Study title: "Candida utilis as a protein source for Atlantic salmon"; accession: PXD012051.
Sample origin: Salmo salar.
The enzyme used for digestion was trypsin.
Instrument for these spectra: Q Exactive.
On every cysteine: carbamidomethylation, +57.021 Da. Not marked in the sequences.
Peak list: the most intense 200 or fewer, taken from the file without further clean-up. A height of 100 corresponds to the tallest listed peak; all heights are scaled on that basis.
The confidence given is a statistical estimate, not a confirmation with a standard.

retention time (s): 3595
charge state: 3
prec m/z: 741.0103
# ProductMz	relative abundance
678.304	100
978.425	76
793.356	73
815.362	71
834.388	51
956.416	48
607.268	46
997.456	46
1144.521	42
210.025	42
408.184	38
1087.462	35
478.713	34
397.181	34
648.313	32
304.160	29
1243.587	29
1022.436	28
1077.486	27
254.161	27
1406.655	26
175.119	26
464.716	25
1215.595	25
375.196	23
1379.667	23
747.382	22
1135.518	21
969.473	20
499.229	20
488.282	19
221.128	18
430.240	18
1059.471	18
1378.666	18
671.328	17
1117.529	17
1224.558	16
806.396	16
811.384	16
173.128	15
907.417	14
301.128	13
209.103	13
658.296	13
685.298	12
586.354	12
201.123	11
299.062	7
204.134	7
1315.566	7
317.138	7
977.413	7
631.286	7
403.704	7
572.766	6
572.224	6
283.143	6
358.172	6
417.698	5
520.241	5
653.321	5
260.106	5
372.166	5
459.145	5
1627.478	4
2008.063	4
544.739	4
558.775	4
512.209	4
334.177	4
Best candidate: CRVPGTYYFVYHASSEER
Confidence: confident
Elemental formula: C99H141N27O30S
Share of listed intensity explained: 53%
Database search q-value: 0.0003
Source protein: Complement C1q subcomponent subunit C (c1qc, A0ABM3CI90)
Taxon: Salmo salar
Peak assignments:
m/z 175.12: y1+
m/z 304.16: y2+
m/z 520.24: y4+
m/z 607.27: y5+
m/z 678.30: y6+
m/z 815.36: y7+
m/z 408.18: y7++
m/z 978.43: y8+
m/z 1077.49: y9+
m/z 1224.56: y10+
m/z 317.14: b2+
m/z 671.33: b6+
m/z 834.39: b7+
m/z 417.70: b7++
m/z 997.46: b8+
m/z 499.23: b8++
m/z 1144.52: b9+
m/z 572.77: b9++
m/z 1243.59: b10+
m/z 1406.66: b11+
m/z 1059.47: y9-H2O+
m/z 653.32: b6-H2O+
m/z 806.40: a7+
m/z 1215.60: a10+
m/z 1378.67: a11+
m/z 209.10: int(HA)
m/z 301.13: int(YH)
m/z 372.17: int(YHA)
m/z 1379.67: a11+ 13C